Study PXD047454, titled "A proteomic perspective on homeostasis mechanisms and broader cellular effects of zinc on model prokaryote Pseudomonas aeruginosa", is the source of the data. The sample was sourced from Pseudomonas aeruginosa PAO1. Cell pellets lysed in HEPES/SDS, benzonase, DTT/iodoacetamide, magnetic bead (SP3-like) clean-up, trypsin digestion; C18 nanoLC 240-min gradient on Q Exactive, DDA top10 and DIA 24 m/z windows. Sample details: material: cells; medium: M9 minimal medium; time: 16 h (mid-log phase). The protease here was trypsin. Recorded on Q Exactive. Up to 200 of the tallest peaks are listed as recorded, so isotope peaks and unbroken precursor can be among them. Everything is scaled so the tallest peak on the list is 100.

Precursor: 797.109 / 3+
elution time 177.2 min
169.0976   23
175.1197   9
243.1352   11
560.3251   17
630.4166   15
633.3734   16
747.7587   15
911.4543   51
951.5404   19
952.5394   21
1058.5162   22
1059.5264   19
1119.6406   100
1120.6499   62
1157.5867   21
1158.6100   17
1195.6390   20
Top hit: AKNQDPSGIFVLPAYSAVTVIAK (prob. 0.90)
PTMs: none
Monoisotopic mass: 2388.3053 Da
Matched intensity: 81%
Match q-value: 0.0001
Protein: Leucine-, isoleucine-, valine-, threonine-, and alanine-binding protein (braC, P21175)
Precursor neutral mass: 2388.305 Da
Ion assignments:
630.4166	y6+
951.5404	y9+
1119.6406	y11+
560.3251	y11++
911.4543	b9+
1058.5162	b10+
1157.5867	b11+
169.0976	int PA
952.5394	y9+ isotope
1059.5264	b10+ isotope
1120.6499	y11+ isotope